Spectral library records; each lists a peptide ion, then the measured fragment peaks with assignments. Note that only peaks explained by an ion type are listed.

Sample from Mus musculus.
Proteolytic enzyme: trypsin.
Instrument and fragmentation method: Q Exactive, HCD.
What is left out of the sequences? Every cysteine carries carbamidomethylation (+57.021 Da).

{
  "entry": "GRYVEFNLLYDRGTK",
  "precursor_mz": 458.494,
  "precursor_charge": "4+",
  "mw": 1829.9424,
  "Mz": [129.10, 130.09, 136.08, 147.11, 197.10, 199.18, 214.13, 227.18, 249.16, 262.12, 277.16, 349.20, 370.19, 377.19, 426.74, 448.27, 461.28, 476.26, 483.27, 531.78, 540.30, 576.31, 577.31, 605.31, 721.37, 739.37, 752.38, 852.46, 866.42],
  "intensity": [43, 24, 98, 35, 29, 42, 31, 8, 28, 20, 8, 19, 50, 34, 53, 22, 19, 36, 27, 10, 20, 25, 29, 100, 22, 99, 26, 41, 30],
  "assignment": ["y1-H2O", "y1-NH3", "imm(Y)", "y1", "b2-NH3", "internal LL-CO", "b2", "internal LL", "internal LY-CO", "internal FN", "internal LY", "a3", "y6++", "b3", "y7++", "a4", "y4", "b4", "y8++", "y9-NH3++", "y9++", "y5", "a5", "b5", "y6-H2O", "y6", "b6", "y7", "b7"]
}
Estimated probability: 99%